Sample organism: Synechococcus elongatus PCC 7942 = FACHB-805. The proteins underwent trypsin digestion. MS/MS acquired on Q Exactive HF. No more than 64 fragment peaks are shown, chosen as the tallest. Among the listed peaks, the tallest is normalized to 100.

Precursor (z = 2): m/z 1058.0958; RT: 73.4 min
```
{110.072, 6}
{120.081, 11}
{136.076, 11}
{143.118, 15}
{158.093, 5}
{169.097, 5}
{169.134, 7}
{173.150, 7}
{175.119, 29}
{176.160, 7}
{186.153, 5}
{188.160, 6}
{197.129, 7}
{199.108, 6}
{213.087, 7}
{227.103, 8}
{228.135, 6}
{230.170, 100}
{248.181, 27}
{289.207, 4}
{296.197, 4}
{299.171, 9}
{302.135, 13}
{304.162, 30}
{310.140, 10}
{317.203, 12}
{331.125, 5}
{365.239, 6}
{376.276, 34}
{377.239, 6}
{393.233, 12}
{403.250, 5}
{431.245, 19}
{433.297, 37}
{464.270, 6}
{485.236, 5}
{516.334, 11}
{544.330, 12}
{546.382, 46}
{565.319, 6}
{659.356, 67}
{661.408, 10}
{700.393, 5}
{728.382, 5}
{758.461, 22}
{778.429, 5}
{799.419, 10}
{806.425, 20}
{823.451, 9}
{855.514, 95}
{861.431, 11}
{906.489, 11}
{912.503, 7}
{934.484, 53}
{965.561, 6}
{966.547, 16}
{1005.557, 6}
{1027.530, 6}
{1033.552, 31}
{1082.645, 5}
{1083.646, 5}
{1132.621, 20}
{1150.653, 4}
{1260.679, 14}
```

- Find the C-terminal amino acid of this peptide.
  Lysine, i.e. K.

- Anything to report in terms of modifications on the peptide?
  Yes. Modification(s): a TMT 6/10/11-plex tag on the N-terminus and a TMT 6/10/11-plex tag on K15.

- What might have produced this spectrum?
    [+229.1629]-SNLDFQVVQPPDIGK[+229.1629]	0.99

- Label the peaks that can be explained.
  120.08: immonium F, 213.09: PD internal, 228.14: NL internal, 230.17: tag ion, 289.21: a1, 310.14: PPD internal, 317.20: b1, 376.28: y1, 403.25: a2, 431.25: b2, 433.30: y2, 516.33: a3, 544.33: b3, 546.38: y3, 659.36: b4, 661.41: y4, 758.46: y5, 778.43: a5, 806.43: b5, 855.51: y6, 906.49: a6, 934.48: b6, 965.56: y7-18, 966.55: y7-17, 1005.56: a7, 1033.55: b7, 1082.65: y8, 1083.65: y8 iso1, 1132.62: b8, 1260.68: b9
Probably co-isolated: [+229.1629]-YATYALVAGNTEVLDER (2+), giving 175.12: y1, 304.16: y2, 464.27: b2, 565.32: b3, 728.38: b4, 799.42: b5, 861.43: y7, 912.50: b6